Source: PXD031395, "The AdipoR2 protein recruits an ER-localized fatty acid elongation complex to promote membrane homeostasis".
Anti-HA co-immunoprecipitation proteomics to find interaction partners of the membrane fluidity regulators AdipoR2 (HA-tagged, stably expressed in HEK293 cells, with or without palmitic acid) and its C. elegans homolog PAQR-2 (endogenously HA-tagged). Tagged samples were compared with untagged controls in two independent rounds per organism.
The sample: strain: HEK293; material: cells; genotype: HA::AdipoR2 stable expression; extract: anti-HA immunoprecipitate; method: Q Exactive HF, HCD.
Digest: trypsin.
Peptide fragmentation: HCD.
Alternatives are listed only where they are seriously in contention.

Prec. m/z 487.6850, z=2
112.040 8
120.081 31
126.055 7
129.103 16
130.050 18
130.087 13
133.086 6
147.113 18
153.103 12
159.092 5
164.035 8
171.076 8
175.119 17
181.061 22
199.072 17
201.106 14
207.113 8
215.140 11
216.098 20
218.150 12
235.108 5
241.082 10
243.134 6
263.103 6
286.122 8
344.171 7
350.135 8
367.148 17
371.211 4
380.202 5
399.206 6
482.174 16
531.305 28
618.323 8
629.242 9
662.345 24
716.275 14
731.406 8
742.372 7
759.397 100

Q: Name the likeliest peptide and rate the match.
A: [Acetyl]-SESFDC[Methylthio]AK, 99%

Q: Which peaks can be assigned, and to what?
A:
m/z 120.081: immonium F
m/z 129.103: y1-H2O
m/z 130.050: b1
m/z 130.087: y1-NH3
m/z 147.113: y1
m/z 218.150: y2
m/z 241.082: b2-H2O
m/z 350.135: int(SFD)
m/z 367.148: y3
m/z 482.174: y4
m/z 629.242: y5
m/z 716.275: y6